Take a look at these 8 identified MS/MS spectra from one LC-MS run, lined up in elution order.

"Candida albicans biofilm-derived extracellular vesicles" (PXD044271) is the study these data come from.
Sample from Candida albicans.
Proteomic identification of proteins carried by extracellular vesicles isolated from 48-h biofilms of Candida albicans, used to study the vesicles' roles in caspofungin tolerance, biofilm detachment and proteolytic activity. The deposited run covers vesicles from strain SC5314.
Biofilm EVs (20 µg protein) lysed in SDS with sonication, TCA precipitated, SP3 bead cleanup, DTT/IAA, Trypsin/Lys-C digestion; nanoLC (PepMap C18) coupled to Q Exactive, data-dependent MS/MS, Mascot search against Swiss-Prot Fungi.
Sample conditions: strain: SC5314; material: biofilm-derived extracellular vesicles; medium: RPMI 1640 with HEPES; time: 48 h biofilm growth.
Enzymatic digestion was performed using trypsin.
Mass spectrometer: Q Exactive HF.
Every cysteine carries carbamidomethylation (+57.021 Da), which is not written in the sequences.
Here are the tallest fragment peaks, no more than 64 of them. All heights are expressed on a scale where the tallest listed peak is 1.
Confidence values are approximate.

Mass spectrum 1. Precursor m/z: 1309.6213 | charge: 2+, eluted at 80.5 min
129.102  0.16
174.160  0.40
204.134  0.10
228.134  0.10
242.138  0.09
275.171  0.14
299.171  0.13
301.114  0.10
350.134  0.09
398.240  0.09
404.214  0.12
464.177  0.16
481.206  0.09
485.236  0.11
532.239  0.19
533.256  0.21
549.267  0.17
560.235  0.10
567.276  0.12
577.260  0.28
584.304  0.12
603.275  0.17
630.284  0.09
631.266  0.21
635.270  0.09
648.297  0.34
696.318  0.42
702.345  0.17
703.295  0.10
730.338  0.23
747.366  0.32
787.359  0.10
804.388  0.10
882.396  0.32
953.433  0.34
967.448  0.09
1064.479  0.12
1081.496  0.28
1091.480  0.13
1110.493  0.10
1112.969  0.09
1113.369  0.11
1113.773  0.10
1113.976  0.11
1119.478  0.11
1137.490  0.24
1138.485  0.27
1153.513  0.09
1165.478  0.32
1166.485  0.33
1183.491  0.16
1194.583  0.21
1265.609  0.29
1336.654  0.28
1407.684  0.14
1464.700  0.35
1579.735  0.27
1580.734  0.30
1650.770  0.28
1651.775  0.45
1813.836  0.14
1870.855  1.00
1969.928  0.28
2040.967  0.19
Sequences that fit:
- YGENLAVGYADGAAALQAWYEEAGK isolated at M+1	0.99
Explained intensity: 70%; Species: Candida albicans
Ions assigned: 1870.855 y18 | 1651.775 y16 iso1 | 696.318 y6 | 1464.700 y14 | 953.433 y8 | 648.297 b6 | 747.366 b7 | 882.396 y7 | 1580.734 y15 iso1 | 1265.609 y11 | 1336.654 y12 | 577.260 b5 | 1081.496 y9 | 1650.770 y16 | 1969.928 y19 | 1579.735 y15 | 730.338 b7-NH3 | 533.256 y5 | 631.266 b6-NH3 | 1194.583 y10 | 2040.967 y20 | 549.267 a5 | 129.102 y1-H2O | 464.177 b4 | 1813.836 y17 | 275.171 y3 | 1407.684 y13 | 299.171 internal NLA | 404.214 y4 | 204.134 y2 | 560.235 b5-NH3 | 301.114 internal GEN | 804.388 b8 | 228.134 internal NL | 787.359 b8-NH3 | 1153.513 b11 | 350.134 b3 | 398.240 internal NLAV | 630.284 b6-H2O | 967.448 b9

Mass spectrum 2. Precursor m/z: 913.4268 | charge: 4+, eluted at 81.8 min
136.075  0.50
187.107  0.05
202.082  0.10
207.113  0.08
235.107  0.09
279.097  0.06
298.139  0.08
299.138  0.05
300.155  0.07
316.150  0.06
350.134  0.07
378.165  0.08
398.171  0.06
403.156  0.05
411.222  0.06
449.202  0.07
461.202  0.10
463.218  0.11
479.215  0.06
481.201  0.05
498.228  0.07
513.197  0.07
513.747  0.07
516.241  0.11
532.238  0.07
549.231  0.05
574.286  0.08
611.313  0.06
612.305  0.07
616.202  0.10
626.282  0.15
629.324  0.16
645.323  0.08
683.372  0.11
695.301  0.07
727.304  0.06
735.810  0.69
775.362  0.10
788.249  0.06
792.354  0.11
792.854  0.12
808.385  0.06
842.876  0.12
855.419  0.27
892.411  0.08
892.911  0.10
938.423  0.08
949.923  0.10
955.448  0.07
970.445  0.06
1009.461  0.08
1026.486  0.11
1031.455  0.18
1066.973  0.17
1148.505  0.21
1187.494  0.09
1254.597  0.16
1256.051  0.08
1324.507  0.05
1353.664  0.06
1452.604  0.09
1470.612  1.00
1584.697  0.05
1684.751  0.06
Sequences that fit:
- NSNSLIYYALDVYAYDVTIPGEGCN[Deamidated]GDGTSYKK isolated at M+2	0.90
Explained intensity: 83%; Species: Candida albicans
Ions assigned: 1470.612 y14 | 735.810 y14 2+ | 136.075 Imm-Y | 855.419 y8 | 1148.505 y21 2+ | 1031.455 y19 2+ | 1066.973 y20 2+ | 629.324 b6 | 1254.597 b11 | 792.854 y15 2+ iso1 | 842.876 y16 2+ | 683.372 y6 | 792.354 y15 2+ | 1026.486 b9 | 516.241 b5 | 463.218 internal YALD | 892.911 y17 2+ iso1 | 202.082 b2 | 775.362 b7-NH3 | 949.923 y18 2+ | 616.202 internal PGEGCN[Deamidated] | 235.107 internal YA | 1452.604 y14-H2O | 1187.494 y11 | 298.139 internal DVT-H2O | 892.411 y17 2+ | 938.423 b8-NH3 | 207.113 internal YA-CO | 1009.461 b9-NH3 | 378.165 internal DVY | 498.228 b5-H2O | 955.448 b8 | 350.134 internal AYD | 449.202 internal DVYA | 513.197 internal YAYD | 300.155 internal ALD | 1353.664 b12 | 727.304 y14-NH3 2+ | 970.445 y9 | 398.171 internal YYA | 611.313 b6-H2O | 316.150 internal DVT | 479.215 internal YDVT | 279.097 internal YD | 1684.751 y16 | 403.156 b4

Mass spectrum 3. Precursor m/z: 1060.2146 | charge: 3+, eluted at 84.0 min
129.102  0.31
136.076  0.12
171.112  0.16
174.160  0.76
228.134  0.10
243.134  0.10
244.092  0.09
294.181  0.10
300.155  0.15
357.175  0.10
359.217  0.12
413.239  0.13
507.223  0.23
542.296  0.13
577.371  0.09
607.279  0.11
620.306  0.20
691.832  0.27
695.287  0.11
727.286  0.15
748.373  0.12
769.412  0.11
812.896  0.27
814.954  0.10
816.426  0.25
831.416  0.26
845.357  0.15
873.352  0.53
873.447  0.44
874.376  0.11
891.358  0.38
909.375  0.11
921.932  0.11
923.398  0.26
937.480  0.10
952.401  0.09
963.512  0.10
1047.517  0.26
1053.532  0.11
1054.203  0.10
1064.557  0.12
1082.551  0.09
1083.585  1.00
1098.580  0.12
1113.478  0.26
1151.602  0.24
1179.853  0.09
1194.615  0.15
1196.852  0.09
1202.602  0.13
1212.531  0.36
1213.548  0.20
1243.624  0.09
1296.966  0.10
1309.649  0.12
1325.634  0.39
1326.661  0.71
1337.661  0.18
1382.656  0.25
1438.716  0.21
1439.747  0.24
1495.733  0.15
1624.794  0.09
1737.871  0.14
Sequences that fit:
- KYGGNEYSDVVIGIELLNEPLGPVLNMDK isolated at M+2	0.90
Explained intensity: 55%; Species: Candida albicans
Ions assigned: 1083.585 y10 | 1326.661 y12 | 873.447 y8 | 1325.634 b12 | 129.102 y1-H2O | 812.896 b15 2+ | 691.832 b13 2+ | 1113.478 b10 | 1047.517 b19 2+ | 816.426 y7 | 1382.656 b13 | 1439.747 y13 | 507.223 y4 | 620.306 y5 | 171.112 internal IG | 300.155 internal GIE | 1194.615 y11-H2O | 1495.733 b14 | 1737.871 b16 | 413.239 internal IGIE | 542.296 y10 2+ | 136.076 Imm-Y | 1309.649 y12-NH3 | 748.373 b14 2+ | 1053.532 prec-H2O 3+ | 228.134 internal LN | 357.175 internal LNE | 243.134 internal IE | 244.092 internal NE | 577.371 internal PLGPVL | 1624.794 b15

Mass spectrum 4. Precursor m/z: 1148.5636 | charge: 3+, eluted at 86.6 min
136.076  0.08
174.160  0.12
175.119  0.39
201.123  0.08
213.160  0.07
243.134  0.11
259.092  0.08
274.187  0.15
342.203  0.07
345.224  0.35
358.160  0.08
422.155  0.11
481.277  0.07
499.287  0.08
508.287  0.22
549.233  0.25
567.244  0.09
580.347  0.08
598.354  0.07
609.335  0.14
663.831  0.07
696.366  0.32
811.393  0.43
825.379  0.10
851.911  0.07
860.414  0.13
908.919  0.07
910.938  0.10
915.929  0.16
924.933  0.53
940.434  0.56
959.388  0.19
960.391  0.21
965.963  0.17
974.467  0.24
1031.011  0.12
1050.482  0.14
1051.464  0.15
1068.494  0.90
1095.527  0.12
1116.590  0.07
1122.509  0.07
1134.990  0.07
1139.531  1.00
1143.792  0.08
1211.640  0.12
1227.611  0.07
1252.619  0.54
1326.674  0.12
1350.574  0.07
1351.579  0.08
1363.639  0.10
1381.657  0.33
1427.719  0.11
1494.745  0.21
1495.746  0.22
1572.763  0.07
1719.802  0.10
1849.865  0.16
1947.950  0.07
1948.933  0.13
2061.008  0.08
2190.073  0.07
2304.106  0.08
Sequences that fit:
- SIGQLVIEHYADTYEEVLELAQEN[Deamidated]STYAVR isolated at M+2	0.90
Explained intensity: 81%; Species: Candida albicans
Ions assigned: 1139.531 y10 | 1068.494 y9 | 940.434 y8 | 1252.619 y11 | 924.933 b16 2+ | 811.393 y7 | 175.119 y1 | 345.224 y3 | 1381.657 y12 | 696.366 y6 | 974.467 b17 2+ | 1495.746 y13 iso1 | 508.287 y4 | 1494.745 y13 | 965.963 b17-NH3 2+ | 915.929 b16-H2O 2+ | 274.187 y2 | 1051.464 y9-NH3 | 1050.482 y9-H2O | 609.335 y5 | 860.414 b15 2+ | 1211.640 b11 | 1326.674 b12 | 1095.527 b19 2+ | 1031.011 b18 2+ | 1427.719 b13 | 422.155 internal YEE | 243.134 internal IE | 1363.639 y12-H2O | 259.092 internal EE | 499.287 b5 | 201.123 b2 | 136.076 Imm-Y | 358.160 internal EEV | 2061.008 b18 | 580.347 b6-H2O | 213.160 internal LV | 1122.509 y10-NH3 | 598.354 b6 | 1572.763 b14-H2O | 481.277 b5-H2O | 2190.073 b19 | 663.831 b12 2+ | 342.203 internal VIE

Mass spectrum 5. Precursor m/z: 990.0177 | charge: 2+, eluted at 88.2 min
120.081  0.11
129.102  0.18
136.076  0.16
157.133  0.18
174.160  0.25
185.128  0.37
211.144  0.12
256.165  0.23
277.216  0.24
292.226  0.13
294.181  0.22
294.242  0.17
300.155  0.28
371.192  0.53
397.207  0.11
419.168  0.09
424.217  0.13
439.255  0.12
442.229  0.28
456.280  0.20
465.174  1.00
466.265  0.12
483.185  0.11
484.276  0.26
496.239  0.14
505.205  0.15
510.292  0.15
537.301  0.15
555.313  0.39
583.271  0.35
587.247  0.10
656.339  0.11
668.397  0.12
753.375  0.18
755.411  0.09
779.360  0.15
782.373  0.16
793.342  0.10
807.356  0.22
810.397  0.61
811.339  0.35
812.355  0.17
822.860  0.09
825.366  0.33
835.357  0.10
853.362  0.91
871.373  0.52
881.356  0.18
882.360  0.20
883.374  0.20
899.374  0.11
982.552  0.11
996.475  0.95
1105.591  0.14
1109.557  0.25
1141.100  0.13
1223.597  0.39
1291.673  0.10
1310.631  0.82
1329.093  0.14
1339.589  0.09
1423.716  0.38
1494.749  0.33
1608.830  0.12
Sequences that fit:
- ALADLALSNIWGGLSSDFK isolated at M+1	0.99
Explained intensity: 49%; Species: Candida albicans
Ions assigned: 996.475 y9 | 1310.631 y12 | 810.397 y8 | 371.192 b4 | 555.313 b6 | 1223.597 y11 | 1423.716 y13 | 185.128 b2 | 583.271 y5 | 1494.749 y14 | 300.155 internal LAD | 484.276 b5 | 1109.557 y10 | 256.165 b3 | 294.181 y2 | 456.280 a5 | 129.102 y1-H2O | 157.133 a2 | 753.375 y7 | 537.301 b6-H2O | 496.239 y4 | 668.397 b7 | 466.265 b5-H2O | 982.552 b10 | 120.081 Imm-F

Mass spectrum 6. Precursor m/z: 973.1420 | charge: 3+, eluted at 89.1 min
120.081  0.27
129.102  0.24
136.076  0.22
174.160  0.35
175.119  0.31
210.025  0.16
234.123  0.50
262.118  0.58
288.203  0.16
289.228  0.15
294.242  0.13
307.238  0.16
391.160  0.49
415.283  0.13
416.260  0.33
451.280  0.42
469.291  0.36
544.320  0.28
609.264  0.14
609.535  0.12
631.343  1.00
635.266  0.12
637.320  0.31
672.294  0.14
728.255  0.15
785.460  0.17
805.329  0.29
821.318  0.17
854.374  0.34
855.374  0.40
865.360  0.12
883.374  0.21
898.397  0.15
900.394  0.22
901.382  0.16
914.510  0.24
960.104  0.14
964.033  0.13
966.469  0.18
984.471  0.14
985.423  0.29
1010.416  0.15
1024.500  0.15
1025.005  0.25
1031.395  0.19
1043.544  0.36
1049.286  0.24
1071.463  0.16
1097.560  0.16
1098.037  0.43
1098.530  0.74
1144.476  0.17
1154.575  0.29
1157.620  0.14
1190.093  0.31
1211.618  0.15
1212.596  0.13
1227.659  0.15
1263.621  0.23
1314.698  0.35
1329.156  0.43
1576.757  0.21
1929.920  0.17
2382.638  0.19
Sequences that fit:
- NFEFAIFTGDVVDHLLLSCTPEYTK isolated at M+1	0.99
Explained intensity: 37%; Species: Candida albicans
Ions assigned: 1098.530 y19 2+ iso1 | 262.118 b2 | 234.123 a2 | 391.160 b3 | 1098.037 y19 2+ | 1190.093 y21 2+ | 637.320 y5 | 1154.575 y20 2+ | 985.423 y8 | 120.081 Imm-F | 1025.005 y18 2+ iso1 | 129.102 y1-H2O | 1263.621 y22 2+ | 136.076 Imm-Y | 1576.757 y13 | 1929.920 y17-NH3 | 1024.500 y18 2+ | 898.397 y7 | 609.264 b5

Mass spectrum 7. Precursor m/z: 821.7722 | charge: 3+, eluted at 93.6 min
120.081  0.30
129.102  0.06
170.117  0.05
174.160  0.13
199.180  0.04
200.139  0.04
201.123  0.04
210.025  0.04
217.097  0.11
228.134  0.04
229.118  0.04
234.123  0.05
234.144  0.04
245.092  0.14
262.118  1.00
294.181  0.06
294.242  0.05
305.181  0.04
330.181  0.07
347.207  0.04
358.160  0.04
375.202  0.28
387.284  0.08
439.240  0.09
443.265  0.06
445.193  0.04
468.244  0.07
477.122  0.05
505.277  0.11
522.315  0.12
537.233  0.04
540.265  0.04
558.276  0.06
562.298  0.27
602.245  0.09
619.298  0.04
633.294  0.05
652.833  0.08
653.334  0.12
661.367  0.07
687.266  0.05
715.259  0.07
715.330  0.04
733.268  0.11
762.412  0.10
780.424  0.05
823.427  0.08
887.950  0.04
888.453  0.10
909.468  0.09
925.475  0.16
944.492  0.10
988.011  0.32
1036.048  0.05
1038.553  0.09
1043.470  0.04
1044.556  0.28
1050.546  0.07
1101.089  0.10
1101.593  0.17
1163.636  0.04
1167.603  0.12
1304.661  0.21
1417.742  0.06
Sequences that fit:
- FNILSIEDLIHEIYTVGPNFK isolated at M+1	0.99
Explained intensity: 72%; Species: Candida albicans
Ions assigned: 262.118 b2 | 988.011 y17 2+ | 120.081 Imm-F | 1044.556 y18 2+ | 375.202 b3 | 562.298 y5 | 1304.661 y11 | 1101.593 y19 2+ iso1 | 925.475 y8 | 245.092 b2-NH3 | 1167.603 y10 | 653.334 y11 2+ iso1 | 505.277 y4 | 762.412 y7 | 944.492 y16 2+ | 888.453 y15 2+ iso1 | 1101.089 y19 2+ | 1038.553 y9 | 652.833 y11 2+ | 823.427 y14 2+ | 661.367 y6 | 1417.742 y12 | 129.102 y1-H2O | 294.181 y2 | 234.123 a2 | 1036.048 y18-NH3 2+ | 887.950 y15 2+ | 201.123 internal LS | 358.160 internal IED | 200.139 internal NI-CO | 228.134 internal NI | 229.118 internal DL | 445.193 internal SIED | 347.207 a3

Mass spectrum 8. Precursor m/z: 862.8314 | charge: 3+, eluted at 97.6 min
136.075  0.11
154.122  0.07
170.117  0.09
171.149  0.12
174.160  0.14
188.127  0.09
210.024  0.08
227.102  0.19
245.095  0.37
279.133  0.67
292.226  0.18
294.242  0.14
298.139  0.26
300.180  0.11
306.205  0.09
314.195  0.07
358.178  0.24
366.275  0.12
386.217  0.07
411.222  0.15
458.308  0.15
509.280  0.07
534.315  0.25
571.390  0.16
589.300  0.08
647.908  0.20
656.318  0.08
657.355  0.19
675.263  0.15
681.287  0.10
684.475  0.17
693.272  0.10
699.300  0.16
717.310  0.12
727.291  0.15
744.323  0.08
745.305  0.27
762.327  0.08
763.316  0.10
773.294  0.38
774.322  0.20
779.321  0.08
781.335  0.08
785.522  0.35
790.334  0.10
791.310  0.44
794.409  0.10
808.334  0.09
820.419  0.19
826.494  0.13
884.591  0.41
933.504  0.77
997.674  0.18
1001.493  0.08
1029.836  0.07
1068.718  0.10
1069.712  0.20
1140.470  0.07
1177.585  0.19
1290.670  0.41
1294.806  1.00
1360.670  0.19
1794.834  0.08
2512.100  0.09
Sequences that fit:
- KGDSVAVYLPM[Oxidation]IPEAIVTLLAIVR isolated at M+2	0.99
Explained intensity: 52%
Ions assigned: 1294.806 y12 | 933.504 b9 | 884.591 y8 | 1290.670 b12 | 245.095 internal PM[Oxidation] | 785.522 y7 | 298.139 internal PEA | 358.178 internal LPM[Oxidation] | 647.908 y12 2+ | 1069.712 y10 iso1 | 1177.585 b11 | 227.102 internal PE | 820.419 b8 | 657.355 b7 | 997.674 y9 | 684.475 y6 | 571.390 y5 | 411.222 internal IPEA | 458.308 y4 | 826.494 y15 2+ | 136.075 Imm-Y | 1068.718 y10 | 794.409 b15 2+ | 589.300 b11 2+